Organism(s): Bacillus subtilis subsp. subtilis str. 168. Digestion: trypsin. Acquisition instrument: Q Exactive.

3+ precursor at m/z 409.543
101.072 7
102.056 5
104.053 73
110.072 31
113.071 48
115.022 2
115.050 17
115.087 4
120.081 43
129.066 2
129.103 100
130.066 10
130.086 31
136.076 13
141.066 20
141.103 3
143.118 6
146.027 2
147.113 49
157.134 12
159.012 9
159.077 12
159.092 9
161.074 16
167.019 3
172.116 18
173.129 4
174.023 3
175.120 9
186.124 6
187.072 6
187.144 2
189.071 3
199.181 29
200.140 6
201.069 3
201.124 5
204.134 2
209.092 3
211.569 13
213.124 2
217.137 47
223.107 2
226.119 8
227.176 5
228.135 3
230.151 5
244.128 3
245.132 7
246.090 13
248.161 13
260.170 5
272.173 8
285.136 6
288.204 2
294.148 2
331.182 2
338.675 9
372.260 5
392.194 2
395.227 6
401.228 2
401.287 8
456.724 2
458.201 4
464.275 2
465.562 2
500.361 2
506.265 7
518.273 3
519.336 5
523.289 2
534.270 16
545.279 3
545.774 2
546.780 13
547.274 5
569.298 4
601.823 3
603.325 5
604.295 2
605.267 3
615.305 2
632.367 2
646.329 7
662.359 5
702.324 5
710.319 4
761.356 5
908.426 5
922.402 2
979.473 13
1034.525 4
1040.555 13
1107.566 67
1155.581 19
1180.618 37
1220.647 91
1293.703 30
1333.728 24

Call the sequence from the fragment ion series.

With a charge of 3+, the precursor at m/z 409.543 amounts to 1225.607 Da as a neutral molecule.

The y series goes from the C-terminus, and its starting value is water plus a proton (19.018):
y1 147.113: +128.095 = K
y2 248.161: +101.048 = T
y3 395.227: +147.066 = F
y4 523.289: +128.062 = Q
y 1040.555: +517.266 = unidentified residues
y 1155.581: +115.026 = D
From the last y ion to the intact peptide (MH+): 71.03 = A

b ions: N-terminus first, starting mass one proton (1.007):
b 187.072: +186.065 = tentatively W, or A + D, or E + G, order unknown
b 458.201: +271.129 = tentatively D + R, order unknown
b 605.267: +147.066 = F
b 979.473: +374.206 = unidentified residues
From the end of the b ladder to the whole peptide (MH+, less water): 229.13 = tentatively K + T, order unknown

From b 605.267, y 523.289 and the neutral mass: 99.07 = V

From these steps alone: AD[271.129]FVQFTK.

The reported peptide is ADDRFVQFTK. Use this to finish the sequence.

271.129: DR, 271.128 by calculation
Total: 1225.609 Da calculated, 1225.607 Da from the precursor.

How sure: very strong, 99%
Ion assignments:
| m/z | ion |
|---|---|
| 101.07 | immonium Q |
| 120.08 | immonium F |
| 129.10 | y1-H2O |
| 130.09 | y1-NH3 |
| 147.11 | y1 |
| 159.08 | a2 |
| 187.07 | b2 |
| 230.15 | y2-H2O |
| 248.16 | y2 |
| 395.23 | y3 |
| 458.20 | b4 |
| 506.27 | y4-NH3 |
| 523.29 | y4 |
| 605.27 | b5 |
| 979.47 | b8 |
| 1040.56 | y8 |
| 1155.58 | y9 |